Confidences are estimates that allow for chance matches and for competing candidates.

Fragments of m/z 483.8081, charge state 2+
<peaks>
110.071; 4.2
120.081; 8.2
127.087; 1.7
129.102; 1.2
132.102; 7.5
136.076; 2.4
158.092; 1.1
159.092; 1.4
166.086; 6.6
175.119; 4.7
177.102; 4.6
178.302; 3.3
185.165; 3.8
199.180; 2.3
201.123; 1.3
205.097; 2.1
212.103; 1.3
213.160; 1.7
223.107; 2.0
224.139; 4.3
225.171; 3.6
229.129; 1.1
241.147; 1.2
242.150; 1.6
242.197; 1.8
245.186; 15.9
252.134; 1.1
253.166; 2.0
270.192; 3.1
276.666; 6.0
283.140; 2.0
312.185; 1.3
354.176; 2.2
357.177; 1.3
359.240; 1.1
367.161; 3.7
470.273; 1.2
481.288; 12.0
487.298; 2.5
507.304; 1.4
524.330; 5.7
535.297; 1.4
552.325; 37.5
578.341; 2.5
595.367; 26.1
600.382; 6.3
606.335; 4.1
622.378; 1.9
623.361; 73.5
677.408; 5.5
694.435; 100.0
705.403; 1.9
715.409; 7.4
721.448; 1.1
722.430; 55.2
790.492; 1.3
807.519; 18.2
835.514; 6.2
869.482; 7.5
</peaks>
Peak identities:
132.102 → y1
245.186 → y2
270.192 → b2
481.288 → b4
241.147 → b4++
552.325 → b5
276.666 → b5++
623.361 → b6
312.185 → b6++
722.430 → b7
835.514 → b8
253.166 → b2-NH3
535.297 → b5-NH3
606.335 → b6-NH3
705.403 → b7-NH3
242.197 → a2
524.330 → a5
595.367 → a6
694.435 → a7
807.519 → a8
185.165 → internal-VL-CO
212.103 → internal-PN
213.160 → internal-VL
242.150 → internal-AAV
283.140 → internal-PNA
354.176 → internal-PNAA
Putative IDs:
1) RIPNAAVLL: high, 99%
Mods: none | Mass error: -0.6 ppm | Intensity explained: 79% | Bonds covered: 6 of 8 | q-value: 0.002 | Cleavage: one end was not made by the enzyme | Stretches of unproven order: R1-I2, P3-N4

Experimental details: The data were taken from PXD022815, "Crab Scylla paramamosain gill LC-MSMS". Sample from Scylla paramamosain. enzyme=trypsin. MS/MS on Orbitrap Fusion Lumos, fragmentation by HCD.